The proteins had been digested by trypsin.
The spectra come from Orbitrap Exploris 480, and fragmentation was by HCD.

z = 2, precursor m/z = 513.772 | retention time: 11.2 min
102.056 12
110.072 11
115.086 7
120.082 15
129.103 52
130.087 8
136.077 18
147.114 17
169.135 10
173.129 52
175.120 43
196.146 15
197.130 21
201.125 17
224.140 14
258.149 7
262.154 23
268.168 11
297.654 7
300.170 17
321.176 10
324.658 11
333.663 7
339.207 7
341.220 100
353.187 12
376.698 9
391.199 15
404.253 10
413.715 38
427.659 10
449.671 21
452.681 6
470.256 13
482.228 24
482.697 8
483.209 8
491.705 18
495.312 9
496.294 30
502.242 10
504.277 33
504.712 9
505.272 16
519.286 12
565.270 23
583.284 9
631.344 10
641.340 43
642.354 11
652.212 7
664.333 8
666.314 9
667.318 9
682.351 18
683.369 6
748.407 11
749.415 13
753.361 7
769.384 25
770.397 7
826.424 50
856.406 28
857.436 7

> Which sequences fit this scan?
1. SLGQHLESR | 0.99

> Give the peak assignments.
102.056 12 E immonium
110.072 11 H immonium
115.086 7 unassigned
120.082 15 unassigned
129.103 52 unassigned
130.087 8 unassigned
136.077 18 unassigned
147.114 17 unassigned
169.135 10 unassigned
173.129 52 a2
175.120 43 y1
196.146 15 unassigned
197.130 21 unassigned
201.125 17 b2
224.140 14 unassigned
258.149 7 b3
262.154 23 y2
268.168 11 unassigned
297.654 7 unassigned
300.170 17 unassigned
321.176 10 y5^2
324.658 11 unassigned
333.663 7 unassigned
339.207 7 unassigned
341.220 100 unassigned
353.187 12 unassigned
376.698 9 y6-NH3^2
391.199 15 y3
404.253 10 unassigned
413.715 38 y7^2
427.659 10 unassigned
449.671 21 unassigned
452.681 6 unassigned
470.256 13 y8^2
482.228 24 unassigned
482.697 8 unassigned
483.209 8 unassigned
491.705 18 unassigned
495.312 9 unassigned
496.294 30 unassigned
502.242 10 unassigned
504.277 33 y4
504.712 9 unassigned
505.272 16 unassigned
519.286 12 unassigned
565.270 23 unassigned
583.284 9 unassigned
631.344 10 unassigned
641.340 43 y5
642.354 11 unassigned
652.212 7 unassigned
664.333 8 unassigned
666.314 9 unassigned
667.318 9 unassigned
682.351 18 unassigned
683.369 6 unassigned
748.407 11 unassigned
749.415 13 unassigned
753.361 7 unassigned
769.384 25 unassigned
770.397 7 unassigned
826.424 50 y7
856.406 28 unassigned
857.436 7 unassigned

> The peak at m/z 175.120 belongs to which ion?
Identity of m/z 175.120: y1 - the last residue (R), charge 1+.

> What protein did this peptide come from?
Uncharacterized protein (C3Y92_20305, A0A4P6HRW7, Solidesulfovibrio carbinolicus), residues 197 to 205.

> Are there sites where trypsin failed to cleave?
No, none.

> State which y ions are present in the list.
y1, y2, y3, y4, y5, y7 and y8.